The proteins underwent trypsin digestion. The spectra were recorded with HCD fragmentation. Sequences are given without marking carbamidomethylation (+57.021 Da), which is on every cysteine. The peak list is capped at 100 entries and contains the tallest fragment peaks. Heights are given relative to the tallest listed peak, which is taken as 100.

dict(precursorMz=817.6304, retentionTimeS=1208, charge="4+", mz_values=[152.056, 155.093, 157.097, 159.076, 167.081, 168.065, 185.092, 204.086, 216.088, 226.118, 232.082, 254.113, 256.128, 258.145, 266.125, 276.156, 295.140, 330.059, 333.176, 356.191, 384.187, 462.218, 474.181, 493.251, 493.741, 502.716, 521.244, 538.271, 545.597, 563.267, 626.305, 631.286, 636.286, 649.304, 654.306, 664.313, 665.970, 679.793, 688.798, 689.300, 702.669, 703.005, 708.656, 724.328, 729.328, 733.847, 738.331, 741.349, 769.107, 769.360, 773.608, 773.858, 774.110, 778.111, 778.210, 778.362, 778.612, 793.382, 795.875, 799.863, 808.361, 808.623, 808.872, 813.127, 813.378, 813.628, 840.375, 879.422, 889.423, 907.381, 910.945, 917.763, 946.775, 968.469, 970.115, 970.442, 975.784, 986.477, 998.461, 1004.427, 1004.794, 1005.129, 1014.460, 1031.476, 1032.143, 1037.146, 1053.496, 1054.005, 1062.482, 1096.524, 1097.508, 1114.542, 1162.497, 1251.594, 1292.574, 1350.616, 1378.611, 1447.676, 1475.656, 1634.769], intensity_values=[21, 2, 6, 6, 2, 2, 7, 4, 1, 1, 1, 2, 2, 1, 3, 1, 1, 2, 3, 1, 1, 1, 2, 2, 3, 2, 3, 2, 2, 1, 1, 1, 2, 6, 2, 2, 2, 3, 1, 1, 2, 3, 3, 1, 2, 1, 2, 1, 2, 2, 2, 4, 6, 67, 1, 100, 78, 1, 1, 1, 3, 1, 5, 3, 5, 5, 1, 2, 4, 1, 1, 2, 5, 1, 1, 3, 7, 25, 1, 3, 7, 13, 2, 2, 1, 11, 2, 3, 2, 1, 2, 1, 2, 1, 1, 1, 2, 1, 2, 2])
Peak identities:
159.076 b2
256.128 b3
258.145 y2-H2O
266.125 internal GAH
276.156 y2
333.176 y3
384.187 internal PASGA
462.218 y4
474.181 internal PSSSD
493.741 y9^2
521.244 internal PASGAH
545.597 y16^3
563.267 y5
626.305 y11^2
654.306 internal PPQTTE
664.313 y6
702.669 y21^3
703.005 y21^3 M+1
733.847 y14^2
769.360 y15^2
778.111 y31^4
778.362 y31^4 M+1
778.612 y31^4 M+2
795.875 y32^4
808.361 b17-H2O^2
813.127 p-H2O^4
813.378 p-NH3^4
813.628 p-NH3^4 M+1
879.422 y26^3
889.423 y8
910.945 y18^2
917.763 y27^3
946.775 y28^3
968.469 y9-H2O
975.784 y29^3
986.477 y9
1004.794 y30^3
1005.129 y30^3 M+1
1037.146 y31^3
1096.524 y10-H2O
1097.508 y10-NH3
1114.542 y10
1162.497 b12
1251.594 y11
1634.769 y16
Candidate sequences:
1. SAPSSSDSATRDPSTSVPASGAHQPPQTTEGEK - high, 99%
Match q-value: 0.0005; Neutral mass: 3266.492 Da